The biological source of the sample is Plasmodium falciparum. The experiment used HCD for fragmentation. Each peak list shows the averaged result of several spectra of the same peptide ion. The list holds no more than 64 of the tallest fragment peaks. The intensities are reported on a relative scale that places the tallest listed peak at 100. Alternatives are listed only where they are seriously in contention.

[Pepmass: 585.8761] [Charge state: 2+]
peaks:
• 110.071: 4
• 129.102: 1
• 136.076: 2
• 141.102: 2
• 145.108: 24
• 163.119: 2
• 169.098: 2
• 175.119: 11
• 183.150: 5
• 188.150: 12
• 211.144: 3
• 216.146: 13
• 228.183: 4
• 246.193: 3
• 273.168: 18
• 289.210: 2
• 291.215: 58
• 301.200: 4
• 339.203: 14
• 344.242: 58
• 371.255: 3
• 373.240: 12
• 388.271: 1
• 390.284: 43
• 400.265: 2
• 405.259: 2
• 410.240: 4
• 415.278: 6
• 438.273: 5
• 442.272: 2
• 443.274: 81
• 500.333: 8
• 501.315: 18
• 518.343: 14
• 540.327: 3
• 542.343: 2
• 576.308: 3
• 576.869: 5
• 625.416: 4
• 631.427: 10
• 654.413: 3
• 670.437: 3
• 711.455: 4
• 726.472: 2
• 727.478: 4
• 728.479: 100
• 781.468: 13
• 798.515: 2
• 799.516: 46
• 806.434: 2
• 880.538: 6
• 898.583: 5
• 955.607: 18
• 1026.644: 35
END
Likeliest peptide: [iTRAQ4plex]-AGVAPLQVK[iTRAQ4plex] - very high
Elemental formula: C48[13C]6H95N13[15N]2O13
Backbone bonds with an ion: 8 of 8
Identified fragments: 141.102 = internal AP-28, 145.108 = tag ion, 169.098 = internal AP, 183.150 = internal PL-28, 188.150 = a1, 211.144 = internal PL, 216.146 = b1, 273.168 = b2, 291.215 = y1, 339.203 = internal PLQ, 344.242 = a3, 390.284 = y2, 400.265 = y6^2+, 410.240 = internal APLQ, 415.278 = a4, 438.273 = internal PLQV, 443.274 = b4, 500.333 = y3-18, 501.315 = y3-17, 518.343 = y3, 540.327 = b5, 576.869 = prec-18^2+, 631.427 = y4, 711.455 = y5-17, 728.479 = y5, 781.468 = b7, 799.516 = y6, 880.538 = b8, 898.583 = y7, 955.607 = y8